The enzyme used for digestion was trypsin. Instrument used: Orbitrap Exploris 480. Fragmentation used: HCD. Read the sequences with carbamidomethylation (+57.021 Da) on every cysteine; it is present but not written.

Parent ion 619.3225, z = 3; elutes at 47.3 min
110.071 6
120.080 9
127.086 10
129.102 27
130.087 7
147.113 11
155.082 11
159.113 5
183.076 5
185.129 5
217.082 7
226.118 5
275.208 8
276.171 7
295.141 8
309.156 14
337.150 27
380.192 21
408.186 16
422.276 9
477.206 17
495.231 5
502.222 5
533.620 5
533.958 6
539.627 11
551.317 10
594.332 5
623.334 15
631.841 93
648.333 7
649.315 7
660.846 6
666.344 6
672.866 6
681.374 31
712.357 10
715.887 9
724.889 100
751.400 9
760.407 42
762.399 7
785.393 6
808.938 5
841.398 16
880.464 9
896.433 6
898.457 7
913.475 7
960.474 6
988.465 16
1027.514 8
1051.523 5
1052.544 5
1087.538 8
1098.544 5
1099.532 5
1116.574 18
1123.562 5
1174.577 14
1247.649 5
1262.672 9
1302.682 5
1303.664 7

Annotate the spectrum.
y1 = 147.113, y2 = 275.208, y3 = 422.276, y4 = 551.317, y5 = 666.344, y7 = 896.433, y8 = 1052.544, y10 = 1262.672, y10++ = 631.841, y11++ = 681.374, y12++ = 724.889, y13++ = 760.407, y14++ = 808.938, y14+++ = 539.627, b2 = 183.076, b4 = 337.150, b5 = 408.186, y1-H2O = 129.102, y1-NH3 = 130.087, y5-H2O = 648.333, y5-NH3 = 649.315, y11-NH3++ = 672.866, y12-H2O++ = 715.887, y13-H2O++ = 751.400, b6-H2O = 477.206, a2 = 155.082, a4 = 309.156, a5 = 380.192, internal-AGP = 226.118, internal-FK = 276.171, internal-RTED = 502.222, internal-PLRTED = 712.357, imm. F = 120.080

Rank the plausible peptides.
[Gln->pyro-Glu]-QAGPASVPLRTEDEFKK, probability 99%